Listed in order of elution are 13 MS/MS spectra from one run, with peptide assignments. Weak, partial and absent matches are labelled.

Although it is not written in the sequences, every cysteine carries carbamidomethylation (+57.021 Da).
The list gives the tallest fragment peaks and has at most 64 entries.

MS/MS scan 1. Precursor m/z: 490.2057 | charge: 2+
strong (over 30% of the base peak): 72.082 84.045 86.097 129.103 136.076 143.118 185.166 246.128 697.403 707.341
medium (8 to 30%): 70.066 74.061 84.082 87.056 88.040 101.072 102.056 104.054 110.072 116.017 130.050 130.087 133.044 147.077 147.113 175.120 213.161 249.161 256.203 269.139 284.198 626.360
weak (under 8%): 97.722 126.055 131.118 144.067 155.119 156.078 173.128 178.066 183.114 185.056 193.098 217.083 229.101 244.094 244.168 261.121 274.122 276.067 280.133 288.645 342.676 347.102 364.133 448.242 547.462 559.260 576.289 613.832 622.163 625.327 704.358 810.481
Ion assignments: y1 +Q (147.08); y2 +N (261.12); b2 +IV (213.16); b3 +A (284.20); b5 +DC (559.26); y1-NH3 (130.05); y2-NH3 (244.09); a2 (185.17); a3 (256.20); int ADC (347.10); imm V (72.08); imm Q-NH3 (84.05); imm L/I (86.10); imm N (87.06); imm D (88.04); imm Q (101.07); imm C(cam) (133.04)
Leading candidate: IVADCCNQ - tentative, 60%

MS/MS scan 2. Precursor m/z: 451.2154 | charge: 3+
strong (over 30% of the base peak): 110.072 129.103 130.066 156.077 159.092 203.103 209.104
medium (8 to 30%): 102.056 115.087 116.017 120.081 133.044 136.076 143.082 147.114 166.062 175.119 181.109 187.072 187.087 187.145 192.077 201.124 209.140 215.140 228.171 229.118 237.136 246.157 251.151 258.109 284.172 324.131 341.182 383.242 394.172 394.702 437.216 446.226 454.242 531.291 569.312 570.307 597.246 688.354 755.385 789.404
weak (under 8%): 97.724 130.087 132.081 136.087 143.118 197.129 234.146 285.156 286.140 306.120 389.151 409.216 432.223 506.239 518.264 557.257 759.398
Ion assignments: y1 +H (156.08); y2 +K (284.17); y3 +V (383.24); y5^2 +GE (285.16); y6 +W (755.39); b2 +AH (209.10); b3 +D (324.13); b4 +L (437.22); b5 +C (597.25); y8-NH3^2 (506.24); b3-H2O (306.12); a2 (181.11); int GEV (286.14); int DLC (389.15); imm E (102.06); imm H (110.07); imm C(cam) (133.04); imm W (159.09)
Leading candidate: AHDLCWGEVKH - confident, 99%
Precursor error: +7.7 ppm | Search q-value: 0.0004

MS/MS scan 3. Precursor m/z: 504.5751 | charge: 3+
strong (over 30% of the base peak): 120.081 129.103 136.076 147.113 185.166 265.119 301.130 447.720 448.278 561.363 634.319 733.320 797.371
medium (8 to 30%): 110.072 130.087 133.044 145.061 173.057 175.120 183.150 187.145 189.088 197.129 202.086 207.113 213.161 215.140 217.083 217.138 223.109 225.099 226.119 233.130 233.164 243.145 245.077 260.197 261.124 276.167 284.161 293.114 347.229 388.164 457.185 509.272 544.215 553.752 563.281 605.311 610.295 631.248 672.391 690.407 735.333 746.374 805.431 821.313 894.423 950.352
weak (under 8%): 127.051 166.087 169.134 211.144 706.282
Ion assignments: y1 +K (147.11); y2 +L (260.20); y3 +S (347.23); y4 +T (448.28); y5 +L (561.36); y6 +E (690.41); y7 +D (805.43); b2 +YH (301.13); b3 +S (388.16); b7 (706.28); b8 +D (821.31); b9 +E (950.35); y1-H2O (129.10); y1-NH3 (130.09); y6-H2O (672.39); b4-H2O (457.19); b5-H2O (544.22); b6-H2O (631.25); int SG-H2O (127.05); int SG (145.06); int GD (173.06); int LT-CO (187.15); int TS (189.09); int LT-H2O (197.13); int LT (215.14); int DE-CO (217.08); int HS (225.10); int DE (245.08); imm H (110.07); imm Y (136.08)
Leading candidate: YHSSSSGDELTSLK selected as M+1 - confident, 99%
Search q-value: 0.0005

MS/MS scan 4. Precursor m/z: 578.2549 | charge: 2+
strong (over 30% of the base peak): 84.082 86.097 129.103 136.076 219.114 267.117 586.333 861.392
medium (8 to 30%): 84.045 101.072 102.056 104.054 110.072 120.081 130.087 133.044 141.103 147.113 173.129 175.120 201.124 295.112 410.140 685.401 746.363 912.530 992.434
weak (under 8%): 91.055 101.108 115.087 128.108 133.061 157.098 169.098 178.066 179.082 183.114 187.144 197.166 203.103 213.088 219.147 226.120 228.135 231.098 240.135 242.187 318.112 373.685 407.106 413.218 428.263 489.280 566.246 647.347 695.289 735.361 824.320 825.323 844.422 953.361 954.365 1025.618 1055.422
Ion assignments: y1 +R (175.12); y4 +SNL (489.28); y5 +P (586.33); y6 +C (746.36); y6^2 (373.69); y7 +D (861.39); y8 +M (992.43); b2 +YM (295.11); b3 +D (410.14); a2 (267.12); int MDC (407.11); imm L/I (86.10); imm M (104.05); imm C(cam) (133.04); imm Y (136.08)
Leading candidate: YMDCPSNLR - confident, 99%
Precursor error: +9.0 ppm | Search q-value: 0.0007

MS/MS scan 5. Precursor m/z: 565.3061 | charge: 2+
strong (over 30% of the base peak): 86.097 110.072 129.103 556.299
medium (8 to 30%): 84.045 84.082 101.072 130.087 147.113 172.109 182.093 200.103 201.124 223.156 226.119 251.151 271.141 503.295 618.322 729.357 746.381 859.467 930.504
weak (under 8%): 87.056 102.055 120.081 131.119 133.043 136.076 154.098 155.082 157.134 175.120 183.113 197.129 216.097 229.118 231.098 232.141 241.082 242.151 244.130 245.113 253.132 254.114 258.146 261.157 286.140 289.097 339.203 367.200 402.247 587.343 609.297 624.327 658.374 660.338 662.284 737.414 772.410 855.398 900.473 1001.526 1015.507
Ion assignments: y1 +K (147.11); y5 (587.34); y6 +A (658.37); y7 +N (772.41); y9 +GA (900.47); y10 +D (1015.51); b2 +ID (229.12); b3 +G (286.14); y1-H2O (129.10); y1-NH3 (130.09); a2 (201.12); a3 (258.15); imm E-H2O (84.05); imm K-NH3 (84.08); imm L/I (86.10); imm N (87.06); imm E (102.06)
Leading candidate: IDGANAPELTK selected as M+1 - fairly confident, 90%
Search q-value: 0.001

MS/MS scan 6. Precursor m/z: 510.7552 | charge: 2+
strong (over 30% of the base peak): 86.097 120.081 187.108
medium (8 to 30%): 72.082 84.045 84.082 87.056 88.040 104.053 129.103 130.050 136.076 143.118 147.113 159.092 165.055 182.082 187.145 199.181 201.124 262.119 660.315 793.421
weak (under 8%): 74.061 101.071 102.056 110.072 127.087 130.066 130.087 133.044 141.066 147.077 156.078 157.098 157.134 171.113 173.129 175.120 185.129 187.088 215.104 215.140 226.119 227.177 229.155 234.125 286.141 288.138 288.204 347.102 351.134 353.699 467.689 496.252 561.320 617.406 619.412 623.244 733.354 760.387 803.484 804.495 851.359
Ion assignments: y1 +R (175.12); y2 +L (288.20); y5 +PCD (660.32); b2 +FN (262.12); a2 (234.13); imm V (72.08); imm L/I (86.10); imm N (87.06); imm D (88.04); imm F (120.08); imm C(cam) (133.04)
Leading candidate: FNVPCDLR - tentative, 50%

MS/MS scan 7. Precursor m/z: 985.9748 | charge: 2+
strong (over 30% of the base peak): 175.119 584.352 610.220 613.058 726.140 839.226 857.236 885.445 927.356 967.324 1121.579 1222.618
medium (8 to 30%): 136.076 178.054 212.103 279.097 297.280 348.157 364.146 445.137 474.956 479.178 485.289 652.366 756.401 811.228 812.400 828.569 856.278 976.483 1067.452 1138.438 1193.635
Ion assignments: y1 +R (175.12); y4 +NPV (485.29); y5 +V (584.35); y7 +GD (756.40); y8 +E (885.45); y10 +HV (1121.58); y11 +T (1222.62); b3 +AFE (348.16)
Leading candidate: AFEGEDVTHVEGDVNPVR selected as M+1 - fairly confident, 90%
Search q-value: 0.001

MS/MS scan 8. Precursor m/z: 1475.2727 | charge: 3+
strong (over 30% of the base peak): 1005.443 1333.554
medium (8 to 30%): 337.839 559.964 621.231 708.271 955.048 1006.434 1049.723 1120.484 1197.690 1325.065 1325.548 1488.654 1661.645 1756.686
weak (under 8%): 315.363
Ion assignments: y5 (621.23); y6 +S (708.27); y9 +PTV (1005.44); y10 +D (1120.48); y24^2 (1333.55); b15 (1756.69)
Leading candidate: QCEECADGYYGNPLVPGGSCKPCSCNNNIDPTVSGNCDR selected as M+2 - tentative, 55%

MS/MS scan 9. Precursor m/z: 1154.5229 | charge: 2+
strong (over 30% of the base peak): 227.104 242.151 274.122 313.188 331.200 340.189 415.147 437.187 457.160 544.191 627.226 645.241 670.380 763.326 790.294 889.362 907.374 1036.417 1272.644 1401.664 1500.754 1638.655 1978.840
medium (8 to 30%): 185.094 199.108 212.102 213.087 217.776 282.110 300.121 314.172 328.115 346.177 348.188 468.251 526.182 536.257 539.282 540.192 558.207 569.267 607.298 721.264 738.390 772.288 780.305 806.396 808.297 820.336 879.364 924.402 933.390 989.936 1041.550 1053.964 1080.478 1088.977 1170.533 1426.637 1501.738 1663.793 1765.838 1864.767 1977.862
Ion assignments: y3 +QAL (331.20); y6 +PEI (670.38); y9 +KEN (1041.55); y11 +CA (1272.64); y12 +E (1401.66); y13 +V (1500.75); y14 +Y (1663.79); b2 +SP (185.09); b3 +D (300.12); b4 +D (415.15); b5 +E (544.19); b6 +T (645.24); b7 +Y (808.30); b8 +V (907.37); b9 +E (1036.42); b14 (1638.66); b16 +PE (1864.77); b17 +I (1977.86); b19^2 +QA (1088.98); y3-H2O (313.19); y3-NH3 (314.17); y18-NH3^2 (1053.96); b3-H2O (282.11); b5-H2O (526.18); b6-H2O (627.23); b7-H2O (790.29); b8-H2O (889.36); b19-NH3^2 (1080.48); a7 (780.31); int PE-CO (199.11); int PD (213.09); int PE (227.10); int IQ (242.15); int PDD (328.12); int PEI (340.19); int PDDE (457.16); int PEIQ (468.25); int PEIQA (539.28); int PDDET (558.21)
Leading candidate: SPDDETYVECAKENPEIQAL - confident, 99%
Precursor error: +4.3 ppm | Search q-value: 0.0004

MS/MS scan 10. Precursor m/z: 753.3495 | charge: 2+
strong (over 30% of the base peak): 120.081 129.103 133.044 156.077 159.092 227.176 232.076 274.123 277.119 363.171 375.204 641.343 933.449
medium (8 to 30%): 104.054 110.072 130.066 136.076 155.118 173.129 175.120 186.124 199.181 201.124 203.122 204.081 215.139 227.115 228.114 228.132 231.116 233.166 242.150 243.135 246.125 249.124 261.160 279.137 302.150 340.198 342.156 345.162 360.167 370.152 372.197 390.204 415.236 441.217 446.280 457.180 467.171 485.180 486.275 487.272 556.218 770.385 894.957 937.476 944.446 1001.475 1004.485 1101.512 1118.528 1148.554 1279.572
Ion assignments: y1 +H (156.08); y2 +A (227.12); y3 +L (340.20); y4 +F (487.27); y6 +PG (641.34); y7 +E (770.39); y8 +Y (933.45); y9 +A (1004.49); y10 +N (1118.53); b12 (1279.57); y10-NH3 (1101.51); b4-H2O (370.15); b5-NH3 (485.18); b6-NH3 (556.22); int PGF (302.15); int PGFL (415.24); int PGFLA (486.28); imm H (110.07); imm F (120.08); imm Y (136.08); imm W (159.09)
Leading candidate: GGSWNAYEPGFLAH - confident, 99%
Precursor error: +7.2 ppm | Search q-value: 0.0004

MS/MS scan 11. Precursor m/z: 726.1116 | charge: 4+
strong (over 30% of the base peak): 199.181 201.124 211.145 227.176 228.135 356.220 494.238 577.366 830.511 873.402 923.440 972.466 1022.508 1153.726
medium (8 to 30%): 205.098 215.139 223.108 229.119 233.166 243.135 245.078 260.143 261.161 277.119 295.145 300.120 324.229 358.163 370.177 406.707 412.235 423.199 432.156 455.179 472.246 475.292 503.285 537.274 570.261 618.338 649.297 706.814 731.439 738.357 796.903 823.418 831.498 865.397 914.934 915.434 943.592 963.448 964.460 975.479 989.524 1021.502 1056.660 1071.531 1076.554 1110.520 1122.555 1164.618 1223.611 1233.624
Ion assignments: y11^2 (649.30); y12^2 +D (706.81); y15^2 +GFL (865.40); y16^2 +V (914.93); y17^2 +V (964.46); b4 (472.25); b8 (873.40); b9 +V (972.47); b10 +V (1071.53); y16^2 M+1 (915.43)
Leading candidate: KLDDAESNVVVGFLDGDDDLKNAFM(+15.99)R selected as M+2 - fairly confident, 85%
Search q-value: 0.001

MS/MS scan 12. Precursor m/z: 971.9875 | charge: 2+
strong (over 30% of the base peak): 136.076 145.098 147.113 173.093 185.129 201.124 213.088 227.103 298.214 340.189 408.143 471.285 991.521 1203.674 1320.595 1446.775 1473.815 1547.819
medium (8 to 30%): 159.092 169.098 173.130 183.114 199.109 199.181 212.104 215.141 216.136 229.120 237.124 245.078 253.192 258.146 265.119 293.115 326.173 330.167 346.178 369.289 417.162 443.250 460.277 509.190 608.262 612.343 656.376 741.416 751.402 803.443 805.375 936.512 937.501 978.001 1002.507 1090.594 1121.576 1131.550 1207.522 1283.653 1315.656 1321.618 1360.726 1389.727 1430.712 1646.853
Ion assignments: y1 +K (147.11); y8 (936.51); y11 +PAV (1203.67); b2 +VT (201.12); b5 +YED (608.26); b2-H2O (183.11); b3-H2O (346.18); a2 (173.13); int YED (408.14); int TYED (509.19); imm Y (136.08)
Leading candidate: VTYEDMPAVFTIEDAIK selected as M+1 - leaning, 70%

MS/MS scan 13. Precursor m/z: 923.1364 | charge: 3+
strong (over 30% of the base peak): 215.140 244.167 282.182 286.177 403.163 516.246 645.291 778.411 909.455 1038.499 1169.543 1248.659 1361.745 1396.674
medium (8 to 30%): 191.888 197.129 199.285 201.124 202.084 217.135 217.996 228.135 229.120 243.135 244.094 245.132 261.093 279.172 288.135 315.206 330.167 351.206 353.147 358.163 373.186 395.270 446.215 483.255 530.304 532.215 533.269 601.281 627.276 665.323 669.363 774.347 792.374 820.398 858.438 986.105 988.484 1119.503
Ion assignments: y3 +GFK (351.21); y6 +DQA (665.32); y7 +I (778.41); y8 +M (909.46); y9 +E (1038.50); y10 +M (1169.54); y13 +GGI (1396.67); b2 +TL (215.14); b3 +A (286.18); b5 +MI (530.30); y5-NH3 (533.27); b2-H2O (197.13); int AVG (228.14)
Leading candidate: TLAMIKPDAVGCLGGIMEMIDQAGFK selected as M+1 - fairly confident, 90%
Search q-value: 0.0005

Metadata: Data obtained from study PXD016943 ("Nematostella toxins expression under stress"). The sample was obtained from Nematostella vectensis. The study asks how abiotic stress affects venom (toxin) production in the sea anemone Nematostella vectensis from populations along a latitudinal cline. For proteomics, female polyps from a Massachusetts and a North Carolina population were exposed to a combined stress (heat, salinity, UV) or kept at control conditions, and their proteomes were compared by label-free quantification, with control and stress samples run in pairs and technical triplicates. Conditions of this sample: material: whole polyps (3 females pooled); strain: North Carolina population; treatment: control (20 °C, normal conditions). Protein cleavage by trypsin. Fragmentation: HCD; instrument: Q Exactive.